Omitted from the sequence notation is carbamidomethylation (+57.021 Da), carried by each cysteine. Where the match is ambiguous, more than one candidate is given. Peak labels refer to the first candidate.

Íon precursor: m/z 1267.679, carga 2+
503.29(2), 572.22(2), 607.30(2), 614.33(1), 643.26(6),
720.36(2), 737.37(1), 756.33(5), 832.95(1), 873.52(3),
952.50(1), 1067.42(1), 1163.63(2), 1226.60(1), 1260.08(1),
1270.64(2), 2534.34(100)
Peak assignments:
ion	m/z
b4	503.29
b5-H2O	614.33
precursor	2534.34
Candidate: FLNKEDDSVVLIPLSEVFQVSR - possible, 60%
Measured neutral mass: 2533.343 Da

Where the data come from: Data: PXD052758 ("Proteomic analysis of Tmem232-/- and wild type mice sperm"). Source species: Mus musculus. Sperm lysed in 8 M urea with protease inhibitors, sonicated, BCA-quantified, trypsin-digested, TMT-labelled; UPLC coupled to timsTOF Pro; MaxQuant search against UniProt mouse. The sample: material: sperm from caudal epididymis; time: 8 weeks old; multiplexed genotypes: Tmem232 knockout and wild type. The protease here was trypsin. Recorded on timsTOF Pro. Peaks come from MaxQuant's processed lists, in which most multiply charged fragments are given as 1+.